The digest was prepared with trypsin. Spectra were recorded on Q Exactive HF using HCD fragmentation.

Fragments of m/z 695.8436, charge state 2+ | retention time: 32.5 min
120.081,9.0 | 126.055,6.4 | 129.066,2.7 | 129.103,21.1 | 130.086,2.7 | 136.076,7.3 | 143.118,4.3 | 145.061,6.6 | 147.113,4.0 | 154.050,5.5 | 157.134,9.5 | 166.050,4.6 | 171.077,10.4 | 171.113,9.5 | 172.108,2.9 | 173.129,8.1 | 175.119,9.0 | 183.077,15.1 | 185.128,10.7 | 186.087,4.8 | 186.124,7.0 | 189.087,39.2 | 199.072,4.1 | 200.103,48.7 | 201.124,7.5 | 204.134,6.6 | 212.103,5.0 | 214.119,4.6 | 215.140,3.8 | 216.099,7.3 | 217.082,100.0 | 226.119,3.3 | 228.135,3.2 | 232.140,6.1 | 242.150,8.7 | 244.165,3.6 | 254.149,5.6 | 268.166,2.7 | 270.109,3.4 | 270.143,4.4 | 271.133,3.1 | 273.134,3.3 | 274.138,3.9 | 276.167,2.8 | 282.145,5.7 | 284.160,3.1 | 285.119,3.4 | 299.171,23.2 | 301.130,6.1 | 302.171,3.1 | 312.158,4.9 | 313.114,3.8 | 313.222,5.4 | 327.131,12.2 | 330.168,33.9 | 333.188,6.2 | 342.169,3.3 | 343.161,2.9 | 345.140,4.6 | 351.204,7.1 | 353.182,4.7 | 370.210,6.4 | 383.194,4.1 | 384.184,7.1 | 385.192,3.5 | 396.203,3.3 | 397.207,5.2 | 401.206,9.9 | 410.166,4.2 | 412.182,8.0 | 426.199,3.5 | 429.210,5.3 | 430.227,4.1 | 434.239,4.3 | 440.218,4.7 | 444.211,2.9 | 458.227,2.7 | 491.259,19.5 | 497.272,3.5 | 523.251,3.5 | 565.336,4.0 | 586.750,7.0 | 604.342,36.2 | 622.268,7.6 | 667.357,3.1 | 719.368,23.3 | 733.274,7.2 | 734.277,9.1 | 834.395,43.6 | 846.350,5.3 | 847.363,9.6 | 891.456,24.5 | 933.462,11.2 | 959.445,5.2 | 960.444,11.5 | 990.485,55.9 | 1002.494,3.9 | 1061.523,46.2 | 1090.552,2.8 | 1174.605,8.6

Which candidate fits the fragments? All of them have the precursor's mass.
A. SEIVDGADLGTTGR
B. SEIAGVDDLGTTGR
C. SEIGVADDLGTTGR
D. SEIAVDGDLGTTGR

(B)
b and y ions with a match: 11 for A, 16 for B, 12 for C and 13 for D.

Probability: 0.99
Matched peaks: b(2) at 217.082, y(10) at 990.485, y(11) at 1061.523, y(8) at 834.395, a(2) at 189.087, y(6) at 604.342, b(3) at 330.168, y(7) at 719.368, y(5) at 491.259, y(9) at 933.462, internal IA at 185.128, b(4) at 401.206, internal LG at 171.113, internal IA-CO at 157.134, y(1) at 175.119, internal IAG at 242.150, y(12) at 1174.605, y(3) at 333.188, y(2) at 232.140, b(3)-H2O at 312.158, b(5)-H2O at 440.218, y(4) at 434.239, internal LG-CO at 143.118, b(2)-H2O at 199.072, a(5) at 430.227, b(4)-H2O at 383.194, internal AGV at 228.135, a(3) at 302.171, internal AGVD at 343.161, b(5) at 458.227, internal AG at 129.066